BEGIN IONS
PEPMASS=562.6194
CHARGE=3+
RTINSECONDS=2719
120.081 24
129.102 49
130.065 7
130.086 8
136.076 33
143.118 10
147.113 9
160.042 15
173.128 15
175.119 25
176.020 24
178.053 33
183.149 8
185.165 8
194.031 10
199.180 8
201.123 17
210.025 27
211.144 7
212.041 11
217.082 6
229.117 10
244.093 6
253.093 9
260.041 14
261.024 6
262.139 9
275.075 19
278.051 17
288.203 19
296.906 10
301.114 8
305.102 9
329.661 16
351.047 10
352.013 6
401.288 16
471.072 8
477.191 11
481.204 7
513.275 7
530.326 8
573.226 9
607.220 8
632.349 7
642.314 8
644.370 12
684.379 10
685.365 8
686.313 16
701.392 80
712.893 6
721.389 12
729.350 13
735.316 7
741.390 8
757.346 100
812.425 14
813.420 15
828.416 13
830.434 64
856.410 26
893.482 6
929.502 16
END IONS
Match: N[Deamidated]EGRDLAVEGNEIIR
How sure: 0.75
Alternatives: NEGR[Deamidated]DLAVEGNEIIR - 0.15
The peaks do not settle the modification site.
From protein: Ribulose bisphosphate carboxylase large chain (rbcL, O03042)
Species: Arabidopsis thaliana
Observed mass: 1684.836 Da
Ions assigned under the best match:
  175.12 y1+
  201.12 DL-CO internal
  217.08 a2+
  229.12 DL internal
  244.09 NE internal
  288.20 y2+
  301.11 EGN internal
  401.29 y3+
  530.33 y4+
  573.23 b5+
  644.37 y5+
  686.31 b6+
  701.39 y6+
  721.39 y13++
  729.35 a7+
  757.35 b7+
  812.43 y7-H2O+
  828.42 a8+
  830.43 y7+
  856.41 b8+
  929.50 y8+

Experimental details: Sample species: Arabidopsis thaliana. Recorded for this sample: strain: Col-0; material: seedlings; time: 2 weeks old. The proteins were cleaved with trypsin. Instrument: Q Exactive, HCD.